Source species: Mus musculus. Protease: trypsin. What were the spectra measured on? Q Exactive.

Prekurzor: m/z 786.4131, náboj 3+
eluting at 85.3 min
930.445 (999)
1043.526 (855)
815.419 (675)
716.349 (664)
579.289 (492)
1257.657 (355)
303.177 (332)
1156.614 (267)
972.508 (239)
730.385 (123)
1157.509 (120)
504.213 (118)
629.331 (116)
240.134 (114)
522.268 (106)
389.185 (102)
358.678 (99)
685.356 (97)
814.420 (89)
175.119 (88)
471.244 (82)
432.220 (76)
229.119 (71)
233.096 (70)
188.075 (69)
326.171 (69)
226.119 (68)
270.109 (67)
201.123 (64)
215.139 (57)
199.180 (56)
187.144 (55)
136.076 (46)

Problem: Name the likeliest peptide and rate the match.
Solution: MEKDLLELQTLIDVHFEQR
Probability: 99%

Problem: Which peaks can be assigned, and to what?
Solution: 175.119 y1, 303.177 y2, 432.220 y3, 579.289 y4, 716.349 y5, 358.678 y5^2, 815.419 y6, 930.445 y7, 1043.526 y8, 522.268 y8^2, 1156.614 y9, 1257.657 y10, 629.331 y10^2, 814.420 y13^2, 389.185 b3, 504.213 b4, 730.385 b6, 972.508 b8, 233.096 a2, 187.144 int. TL-CO, 201.123 int. DL-CO, 215.139 int. TL, 229.119 int. DL, 471.244 int. DLLE

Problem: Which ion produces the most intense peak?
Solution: m/z 930.445: y7, the last 7 residues (DVHFEQR), charge 1+.

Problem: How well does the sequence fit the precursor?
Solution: The error is +3.3 ppm relative to the theoretical m/z of 786.4105.

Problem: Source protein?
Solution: Troponin T, slow skeletal muscle (Tnnt1, O88346), residues 71 to 89.